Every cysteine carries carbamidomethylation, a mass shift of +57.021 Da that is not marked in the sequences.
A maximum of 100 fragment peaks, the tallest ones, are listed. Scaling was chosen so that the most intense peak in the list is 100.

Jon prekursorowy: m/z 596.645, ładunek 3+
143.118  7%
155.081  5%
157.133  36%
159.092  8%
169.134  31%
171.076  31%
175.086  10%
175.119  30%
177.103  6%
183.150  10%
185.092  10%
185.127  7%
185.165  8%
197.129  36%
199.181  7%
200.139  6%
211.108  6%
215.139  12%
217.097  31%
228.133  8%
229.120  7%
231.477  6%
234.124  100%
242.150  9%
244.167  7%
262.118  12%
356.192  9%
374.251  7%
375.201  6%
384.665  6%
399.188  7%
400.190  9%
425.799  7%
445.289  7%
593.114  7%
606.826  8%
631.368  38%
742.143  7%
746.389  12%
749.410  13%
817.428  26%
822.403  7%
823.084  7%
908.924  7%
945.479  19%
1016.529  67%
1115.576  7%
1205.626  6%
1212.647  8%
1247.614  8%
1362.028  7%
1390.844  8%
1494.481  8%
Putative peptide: NFINSPVAQADWAAKR
Confidence: 0.99
Modified residues: none
Explained intensity: 58%
Backbone bonds with an ion: 12 of 15
Organism: Homo sapiens
Residues whose order the peaks leave open: N1-F2, N4-S5, A14-K15
Ions assigned: a2 at 234.124; y9 at 1016.529; y5 at 631.368; internal-PV at 197.129; internal-PV-CO at 169.134; y1 at 175.119; y7 at 817.428; y8 at 945.479; b2 at 262.118; y6 at 746.389; internal-SP at 185.092; internal-IN at 228.133; immonium W at 159.092; y11 at 1212.647; y11(2+) at 606.826; y3 at 374.251; y4 at 445.289; y10 at 1115.576; b3 at 375.201; internal-AK at 200.139

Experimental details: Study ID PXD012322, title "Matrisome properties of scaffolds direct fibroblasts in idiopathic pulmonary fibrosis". Sample species: Homo sapiens. Conditions of this sample: clinical group: healthy. The peptides come from proteins digested with trypsin. Which instrument and fragmentation? Q Exactive and HCD.